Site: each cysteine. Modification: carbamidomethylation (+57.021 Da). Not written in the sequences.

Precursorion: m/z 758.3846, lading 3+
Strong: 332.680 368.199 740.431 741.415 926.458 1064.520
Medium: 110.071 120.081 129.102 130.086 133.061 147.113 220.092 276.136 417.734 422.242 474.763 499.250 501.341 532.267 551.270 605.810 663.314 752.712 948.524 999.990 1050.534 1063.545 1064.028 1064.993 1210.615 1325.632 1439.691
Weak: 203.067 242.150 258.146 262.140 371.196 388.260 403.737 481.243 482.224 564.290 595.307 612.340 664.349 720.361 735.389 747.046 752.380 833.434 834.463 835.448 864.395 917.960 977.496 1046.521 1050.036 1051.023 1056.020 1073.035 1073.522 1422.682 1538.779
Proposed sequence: RGEAHLAVNDFDLARADFQK
ID confidence: 99%
Chemical formula: C99H153N31O31 | Precursor mass error: -1.3 ppm | Intensity explained: 70% | Bond coverage: 13 of 19 | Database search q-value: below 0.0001 | Taxon: Mus musculus | Measured neutral mass: 2272.132 Da | Residues whose order the peaks leave open: R1-H5, A14-R15, A16-D17
Peak labels:
368.199  b7++
926.458  b17++
1064.520  b19++ isotope
332.680  b6++
752.712  precursor-NH3+++
1064.028  b19++
276.136  b5++
147.113  y1
532.267  b10++
129.102  y1-H2O
1063.545  b10
999.990  b18++
551.270  b5
663.314  b12++
1325.632  b12
130.086  y1-NH3
1439.691  y12
417.734  b8++
605.810  b11++
110.071  imm H
948.524  y8
1050.534  y19-H2O++ isotope
120.081  imm F
1210.615  b11
474.763  b9++
422.242  y3
735.389  b7
835.448  y7
664.349  b6
720.361  y12++
1050.036  y19-H2O++
1538.779  y13
834.463  b8
258.146  y2-NH3
1422.682  y12-NH3
1046.521  b10-NH3
833.434  b15++
917.960  b17-NH3++
752.380  precursor-H2O+++

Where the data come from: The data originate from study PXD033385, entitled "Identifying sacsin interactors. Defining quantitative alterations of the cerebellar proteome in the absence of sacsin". Species listed for the study: Homo sapiens and Mus musculus. Sample conditions: strain: C57BL/6; material: cerebellum; genotype: Sacs knockout; extract: whole tissue lysate (8 M urea); method: Orbitrap Exploris 480. Peptides were produced with trypsin as the protease. The fragmentation method was HCD.